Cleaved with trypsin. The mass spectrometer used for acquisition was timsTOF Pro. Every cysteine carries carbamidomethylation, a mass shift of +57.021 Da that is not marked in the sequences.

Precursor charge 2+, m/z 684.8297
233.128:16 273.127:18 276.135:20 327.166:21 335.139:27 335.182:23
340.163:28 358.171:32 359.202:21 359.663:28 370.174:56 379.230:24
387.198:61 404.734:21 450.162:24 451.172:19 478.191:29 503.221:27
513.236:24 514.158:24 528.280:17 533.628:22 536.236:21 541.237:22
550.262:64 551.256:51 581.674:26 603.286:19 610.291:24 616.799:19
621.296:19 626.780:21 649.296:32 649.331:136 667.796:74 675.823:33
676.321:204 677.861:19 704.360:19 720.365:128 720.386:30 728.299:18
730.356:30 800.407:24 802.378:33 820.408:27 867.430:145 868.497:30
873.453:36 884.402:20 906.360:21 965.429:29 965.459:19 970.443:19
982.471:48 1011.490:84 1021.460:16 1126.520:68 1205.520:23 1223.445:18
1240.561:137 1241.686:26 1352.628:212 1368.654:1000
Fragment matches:
* 387.198 = y_3+
* 550.262 = y_4+
* 649.331 = y_5+
* 720.365 = y_6+
* 867.430 = y_7+
* 1011.490 = y_9+
* 1126.520 = y_10+
* 1240.561 = y_11+
* 358.171 = b_3+
* 649.296 = b_6+
* 982.471 = b_9+
* 370.174 = y_3-NH3+
* 340.163 = b_3-H2O+
* 802.378 = b_8-NH3+
* 965.429 = b_9-NH3+
* 621.296 = a_6+
* 675.823 = p-H2O++
* 676.321 = p-NH3++
* 1368.654 = p+
Top hit: KNDGSFAVYPDR
ID confidence: firm, 99%
Error: -1.6 ppm
Bond coverage: 8 of 11
From protein: Complement C3-like (LOC116042833, A0A8C9X3F2)
Position in protein: 1060-1071